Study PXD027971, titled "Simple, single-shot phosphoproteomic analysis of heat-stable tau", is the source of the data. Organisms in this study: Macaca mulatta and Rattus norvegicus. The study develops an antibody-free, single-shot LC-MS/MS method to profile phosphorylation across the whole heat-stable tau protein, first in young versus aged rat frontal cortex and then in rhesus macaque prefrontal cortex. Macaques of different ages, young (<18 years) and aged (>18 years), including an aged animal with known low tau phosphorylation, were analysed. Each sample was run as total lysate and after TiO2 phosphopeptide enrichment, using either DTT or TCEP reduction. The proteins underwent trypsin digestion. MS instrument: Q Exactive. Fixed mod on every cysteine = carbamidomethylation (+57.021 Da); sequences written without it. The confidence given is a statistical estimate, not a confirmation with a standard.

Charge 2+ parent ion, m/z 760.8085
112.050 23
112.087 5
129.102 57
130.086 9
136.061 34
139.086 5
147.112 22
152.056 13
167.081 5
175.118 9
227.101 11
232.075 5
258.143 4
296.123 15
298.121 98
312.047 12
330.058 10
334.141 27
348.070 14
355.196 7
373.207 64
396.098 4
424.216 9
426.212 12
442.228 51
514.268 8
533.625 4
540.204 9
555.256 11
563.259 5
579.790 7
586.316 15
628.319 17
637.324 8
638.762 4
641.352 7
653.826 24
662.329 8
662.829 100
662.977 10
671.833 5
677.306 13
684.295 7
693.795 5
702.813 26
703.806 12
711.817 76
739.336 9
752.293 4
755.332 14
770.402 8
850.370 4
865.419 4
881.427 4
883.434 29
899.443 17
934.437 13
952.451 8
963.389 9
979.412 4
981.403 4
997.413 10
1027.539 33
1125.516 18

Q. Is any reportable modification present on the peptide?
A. Yes, record phosphorylation on S1 and phosphorylation on S9.

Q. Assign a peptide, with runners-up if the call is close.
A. S[+79.9663]PMKEEAKS[+79.9663]PEK
Reliability: confident

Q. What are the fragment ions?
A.
129.102: y1-H2O
130.086: y1-NH3
147.112: y1
167.081: b2-H3PO4
227.101: int(PE)
258.143: y2-H2O
298.121: b3-H3PO4
355.196: y3-H2O
373.207: y3
396.098: b3
426.212: b4-H3PO4
442.228: y4-H3PO4
514.268: y9-H3PO4²⁺
540.204: y4
555.256: b5-H3PO4
563.259: y9²⁺
579.790: y10-H3PO4²⁺
628.319: y11-H3PO4²⁺
638.762: b11-H3PO4²⁺
641.352: y6-H3PO4
677.306: y11²⁺
684.295: b6-H3PO4
711.817: parent-H3PO4²⁺
739.336: y6
752.293: parent-NH3²⁺
755.332: b7-H3PO4
770.402: y7-H3PO4
850.370: y7-H2O
883.434: b8-H3PO4
899.443: y8-H3PO4
963.389: b8-H2O
979.412: y8-H2O
981.403: b8
997.413: y8
1027.539: y9-H3PO4
1125.516: y9